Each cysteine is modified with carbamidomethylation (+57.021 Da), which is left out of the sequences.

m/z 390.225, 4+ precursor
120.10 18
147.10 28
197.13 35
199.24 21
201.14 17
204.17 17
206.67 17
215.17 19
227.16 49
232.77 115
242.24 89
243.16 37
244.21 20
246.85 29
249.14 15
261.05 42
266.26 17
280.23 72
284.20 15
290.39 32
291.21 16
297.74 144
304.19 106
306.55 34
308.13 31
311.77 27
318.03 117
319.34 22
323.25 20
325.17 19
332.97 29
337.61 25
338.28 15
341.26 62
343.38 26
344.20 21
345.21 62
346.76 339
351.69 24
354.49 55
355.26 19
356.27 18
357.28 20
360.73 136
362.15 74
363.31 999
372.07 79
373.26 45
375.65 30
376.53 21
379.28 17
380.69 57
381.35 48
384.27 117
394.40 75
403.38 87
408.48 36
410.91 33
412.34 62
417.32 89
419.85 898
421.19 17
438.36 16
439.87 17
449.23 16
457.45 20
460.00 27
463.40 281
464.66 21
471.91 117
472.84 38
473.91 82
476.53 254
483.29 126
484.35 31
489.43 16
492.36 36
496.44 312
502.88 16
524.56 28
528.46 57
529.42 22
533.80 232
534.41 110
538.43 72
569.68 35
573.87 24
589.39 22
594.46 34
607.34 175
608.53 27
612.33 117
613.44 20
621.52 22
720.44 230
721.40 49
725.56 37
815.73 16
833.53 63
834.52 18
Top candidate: AVHLADLLLEAAGHK - 99%
Mods: none; Theoretical neutral mass: 1556.8675 Da; Intensity explained: 62%; Taxon: Bacillus subtilis; Observed mass: 1556.871 Da; Order not shown by the fragments: L4-A5, G13-H14
Fragment matches: 363.31 -> y7 2+, 419.85 -> y8 2+, 496.44 -> y14 3+, 463.40 -> y13 3+, 476.53 -> y9 2+, 533.80 -> y10 2+, 720.44 -> b7, 607.34 -> b6, 360.73 -> b7 2+, 483.29 -> y5, 612.33 -> y6, 318.03 -> y9 3+, 304.19 -> b6 2+, 242.24 -> y5 2+, 417.32 -> b8 2+, 403.38 -> b4-H2O, 473.91 -> b9 2+, 833.53 -> b8, 412.34 -> y4, 341.26 -> y3, 721.40 -> b7 iso1, 725.56 -> y7, 492.36 -> b5, 308.13 -> b3, 484.35 -> y5 iso1, 147.10 -> y1, 608.53 -> b6 iso1, 613.44 -> y6 iso1, 834.52 -> b8 iso1

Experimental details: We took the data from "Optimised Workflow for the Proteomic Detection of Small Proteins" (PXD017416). Origin (species): Bacillus subtilis subsp. subtilis str. 168. The sample: strain: 168 trp+; material: cells; extract: trypsin digest; method: LTQ Orbitrap Elite, CID. The proteins underwent trypsin digestion. Precursor fragmentation: CID. Fragments were measured at unit resolution, so match them within 0.5 m/z.